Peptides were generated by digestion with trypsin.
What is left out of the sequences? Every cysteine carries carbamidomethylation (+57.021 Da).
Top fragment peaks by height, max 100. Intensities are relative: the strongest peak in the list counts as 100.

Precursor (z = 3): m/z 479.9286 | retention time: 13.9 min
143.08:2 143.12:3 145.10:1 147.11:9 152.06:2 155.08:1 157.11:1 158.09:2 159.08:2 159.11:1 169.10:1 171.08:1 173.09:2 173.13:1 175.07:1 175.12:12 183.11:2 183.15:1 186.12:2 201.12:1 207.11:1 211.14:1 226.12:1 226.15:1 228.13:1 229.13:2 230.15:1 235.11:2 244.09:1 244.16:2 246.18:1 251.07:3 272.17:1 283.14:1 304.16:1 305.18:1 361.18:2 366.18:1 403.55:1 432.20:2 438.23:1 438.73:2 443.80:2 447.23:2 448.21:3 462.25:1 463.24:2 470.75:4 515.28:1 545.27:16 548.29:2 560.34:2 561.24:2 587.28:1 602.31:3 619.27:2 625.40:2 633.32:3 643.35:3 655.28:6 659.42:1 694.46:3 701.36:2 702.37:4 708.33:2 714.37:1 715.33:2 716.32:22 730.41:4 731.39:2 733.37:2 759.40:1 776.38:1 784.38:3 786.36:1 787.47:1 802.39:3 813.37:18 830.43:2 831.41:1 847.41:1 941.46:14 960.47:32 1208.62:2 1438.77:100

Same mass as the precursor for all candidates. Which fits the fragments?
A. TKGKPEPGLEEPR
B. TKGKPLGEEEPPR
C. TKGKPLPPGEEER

C
Match counts for b and y ions: 5 for A, 6 for B and 8 for C.

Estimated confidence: 99%
Fragment ions:
157.11: y1-H2O+
158.09: y1-NH3+
175.12: y1+
230.15: b2+
304.16: y2+
619.27: y5+
625.40: b6+
716.32: y6+
813.37: y7+
1208.62: y11+